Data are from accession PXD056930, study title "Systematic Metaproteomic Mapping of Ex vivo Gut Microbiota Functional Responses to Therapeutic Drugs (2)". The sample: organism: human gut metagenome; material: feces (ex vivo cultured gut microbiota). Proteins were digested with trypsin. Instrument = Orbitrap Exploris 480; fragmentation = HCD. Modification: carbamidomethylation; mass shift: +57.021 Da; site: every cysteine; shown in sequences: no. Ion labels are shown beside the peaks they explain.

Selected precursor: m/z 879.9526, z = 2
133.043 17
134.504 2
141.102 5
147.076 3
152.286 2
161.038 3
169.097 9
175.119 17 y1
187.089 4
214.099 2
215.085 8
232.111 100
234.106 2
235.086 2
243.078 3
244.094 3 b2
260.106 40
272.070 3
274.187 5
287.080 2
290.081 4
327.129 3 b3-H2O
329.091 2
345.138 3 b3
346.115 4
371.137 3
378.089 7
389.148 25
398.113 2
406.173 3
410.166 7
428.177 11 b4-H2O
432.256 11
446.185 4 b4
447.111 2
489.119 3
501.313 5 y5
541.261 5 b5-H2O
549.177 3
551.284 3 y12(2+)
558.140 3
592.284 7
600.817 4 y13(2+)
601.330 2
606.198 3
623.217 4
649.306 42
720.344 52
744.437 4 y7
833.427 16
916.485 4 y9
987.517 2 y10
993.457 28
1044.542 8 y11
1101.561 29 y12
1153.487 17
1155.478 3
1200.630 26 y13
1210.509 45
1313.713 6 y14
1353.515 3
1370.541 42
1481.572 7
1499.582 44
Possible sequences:
1) ENTTIVGGAGDKDAIAAR (very strong)
Mods: none; Elemental formula: C72H123N23O28; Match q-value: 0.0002; Neutral mass: 1757.891 Da
Apparently also in the isolation window: CVECGCCIAGCGTVR [z=2] - b2 (260.106), y2 (274.187), b3 (389.148), y4 (432.256), b4 (549.177), y5 (592.284), b5 (606.198), y6 (649.306), y7 (720.344), y8 (833.427), y9 (993.457), y10 (1153.487), y11 (1210.509), y12 (1370.541), y13 (1499.582)